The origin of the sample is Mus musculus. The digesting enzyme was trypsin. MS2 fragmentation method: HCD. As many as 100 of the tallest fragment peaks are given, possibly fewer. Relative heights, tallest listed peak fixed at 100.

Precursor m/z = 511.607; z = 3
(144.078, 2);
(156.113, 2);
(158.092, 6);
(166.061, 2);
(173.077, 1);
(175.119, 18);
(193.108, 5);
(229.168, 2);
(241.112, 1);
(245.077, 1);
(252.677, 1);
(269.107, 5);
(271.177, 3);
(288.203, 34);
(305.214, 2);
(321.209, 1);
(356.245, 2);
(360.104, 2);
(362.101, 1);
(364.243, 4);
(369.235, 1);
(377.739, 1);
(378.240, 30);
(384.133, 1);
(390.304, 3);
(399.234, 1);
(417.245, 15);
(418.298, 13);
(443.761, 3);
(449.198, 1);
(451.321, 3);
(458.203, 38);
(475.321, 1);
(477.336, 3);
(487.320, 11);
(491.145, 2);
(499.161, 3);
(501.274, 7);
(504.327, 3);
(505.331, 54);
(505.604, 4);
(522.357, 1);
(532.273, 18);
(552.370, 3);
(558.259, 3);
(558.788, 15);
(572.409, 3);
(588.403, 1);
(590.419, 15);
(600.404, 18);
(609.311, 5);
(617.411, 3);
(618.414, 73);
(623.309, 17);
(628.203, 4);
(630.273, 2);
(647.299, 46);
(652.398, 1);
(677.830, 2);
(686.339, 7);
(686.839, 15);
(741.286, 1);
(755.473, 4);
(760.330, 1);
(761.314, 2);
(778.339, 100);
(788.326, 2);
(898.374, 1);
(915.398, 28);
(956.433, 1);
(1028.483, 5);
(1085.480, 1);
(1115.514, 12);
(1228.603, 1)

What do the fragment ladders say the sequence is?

The uncharged mass of the precursor at m/z 511.607 (3+) is 1531.799 Da.

Take water plus a proton (19.018) as the start and read the y series from the C-terminus:
y1 175.119: +156.101 = R
y2 288.203: +113.084 = L/I
y3 417.245: +129.042 = E
y4 532.273: +115.028 = D
y5 647.299: +115.026 = D
y6 778.339: +131.040 = M
y7 915.398: +137.059 = H
y8 1028.483: +113.085 = L/I
y9 1115.514: +87.031 = S
Intact peptide (MH+) less the final y ion: 417.29 = L/I with the terminal +304.21

With a proton (1.007) as the starting point, the b ladder from the N-terminus reads:
b1 418.298: +417.291 = L/I with the terminal +304.21
b2 505.331: +87.033 = S
b3 618.414: +113.083 = L/I
b4 755.473: +137.059 = H

This spectrum was matched to (+304.21)-LSIHMDDELR, which has a computed mass of 1531.799 Da. The masses do not tell L from I, so that choice is not read from the ladders.

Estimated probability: 0.99
Assignments:
mz,ion
158.092,y1-NH3
175.119,y1
241.112,int HM-CO
245.077,int DE
269.107,int HM
271.177,y2-NH3
288.203,y2
305.214,intact tag
360.104,int DDE
362.101,int MDD
369.235,b4-H2O^2
378.240,b4^2
384.133,int HMD
390.304,a1
399.234,y3-H2O
417.245,y3
418.298,b1
443.761,b5^2
449.198,y7-H2O^2
458.203,y7^2
477.336,a2
487.320,b2-H2O
491.145,int MDDE
499.161,int HMDD
501.274,b6^2
505.331,b2
505.604,precursor-H2O^3
532.273,y4
558.259,y9^2
558.788,b7^2
590.419,a3
600.404,b3-H2O
618.414,b3
623.309,b8^2
630.273,y5-NH3
647.299,y5
755.473,b4
760.330,y6-H2O
761.314,y6-NH3
778.339,y6
898.374,y7-NH3
915.398,y7
1028.483,y8
1115.514,y9